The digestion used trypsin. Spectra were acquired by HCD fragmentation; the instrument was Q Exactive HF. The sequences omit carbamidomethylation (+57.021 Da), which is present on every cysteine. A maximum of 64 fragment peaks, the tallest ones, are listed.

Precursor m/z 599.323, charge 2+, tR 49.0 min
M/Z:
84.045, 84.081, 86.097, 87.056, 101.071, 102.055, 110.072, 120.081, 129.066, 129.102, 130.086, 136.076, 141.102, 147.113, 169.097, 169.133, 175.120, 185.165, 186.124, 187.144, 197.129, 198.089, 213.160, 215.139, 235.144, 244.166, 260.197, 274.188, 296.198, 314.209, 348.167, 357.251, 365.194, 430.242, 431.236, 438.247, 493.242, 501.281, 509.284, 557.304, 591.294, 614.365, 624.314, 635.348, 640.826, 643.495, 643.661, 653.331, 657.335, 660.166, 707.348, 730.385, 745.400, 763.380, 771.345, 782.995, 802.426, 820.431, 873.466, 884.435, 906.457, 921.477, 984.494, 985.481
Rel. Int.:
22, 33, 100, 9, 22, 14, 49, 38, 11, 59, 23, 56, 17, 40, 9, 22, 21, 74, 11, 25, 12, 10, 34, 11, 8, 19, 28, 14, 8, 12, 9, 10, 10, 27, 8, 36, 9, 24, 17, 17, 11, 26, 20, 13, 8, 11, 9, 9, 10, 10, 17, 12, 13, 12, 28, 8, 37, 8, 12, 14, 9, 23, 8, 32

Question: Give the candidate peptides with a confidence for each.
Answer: VITLM[Oxidation]DAPGHK [99%]

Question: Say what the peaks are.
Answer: [(147.113, "y1 +K"), (438.247, "y4 +PGH"), (509.284, "y5 +A"), (624.314, "y6 +D"), (771.345, "y7 +M[Oxidation]"), (884.435, "y8 +L"), (985.481, "y9 +T"), (493.242, "y9++"), (213.160, "b2 +VI"), (314.209, "b3 +T"), (129.102, "y1-H2O"), (130.086, "y1-NH3"), (707.348, "y7-CH4SO"), (820.431, "y8-CH4SO"), (921.477, "y9-CH4SO"), (296.198, "b3-H2O"), (185.165, "a2"), (84.081, "Imm-K-NH3"), (86.097, "Imm-L/I"), (110.072, "Imm-H")]